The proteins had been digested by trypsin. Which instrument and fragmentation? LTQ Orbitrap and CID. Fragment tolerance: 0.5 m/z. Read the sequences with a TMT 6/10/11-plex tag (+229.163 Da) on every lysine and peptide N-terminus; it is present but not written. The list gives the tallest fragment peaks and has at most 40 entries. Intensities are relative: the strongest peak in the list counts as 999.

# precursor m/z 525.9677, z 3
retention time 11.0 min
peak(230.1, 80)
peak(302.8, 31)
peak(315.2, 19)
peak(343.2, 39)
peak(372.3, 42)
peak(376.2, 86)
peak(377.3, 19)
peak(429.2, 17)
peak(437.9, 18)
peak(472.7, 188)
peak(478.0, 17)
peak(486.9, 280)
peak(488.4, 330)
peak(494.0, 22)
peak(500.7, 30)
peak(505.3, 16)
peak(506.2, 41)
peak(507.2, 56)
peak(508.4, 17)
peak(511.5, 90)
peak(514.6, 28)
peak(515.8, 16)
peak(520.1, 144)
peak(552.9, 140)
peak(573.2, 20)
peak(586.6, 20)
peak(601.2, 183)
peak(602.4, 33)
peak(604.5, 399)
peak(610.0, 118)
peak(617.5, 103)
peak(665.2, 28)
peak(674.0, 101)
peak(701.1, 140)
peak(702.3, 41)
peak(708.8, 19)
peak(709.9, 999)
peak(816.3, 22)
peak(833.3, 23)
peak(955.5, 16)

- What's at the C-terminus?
  K, lysine.

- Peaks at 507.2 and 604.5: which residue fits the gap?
  They sit 97.3 apart, and that matches proline (P) (residue mass 97.1).

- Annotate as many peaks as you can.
  y1 at 376.2; y2 at 507.2; y3 at 604.5; y3 2+ at 302.8; y6 2+ at 488.4; y7 2+ at 552.9; y8 2+ at 617.5; b1 at 343.2; b3 at 601.2; b4 at 702.3; b5 at 816.3; b6 2+ at 486.9; a3 at 573.2; p-H2O 3+ at 520.1; y1 13C at 377.3; y2 13C at 508.4

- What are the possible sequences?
  IEETNRPMK (near certain, 99%)

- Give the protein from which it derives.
  TRAF2 and NCK-interacting protein kinase (TNIK, Q9UKE5), residues 816 to 824.

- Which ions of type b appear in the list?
  b1, b3, b4, b5 and b6.

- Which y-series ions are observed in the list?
  y1, y2, y3, y6, y7 and y8.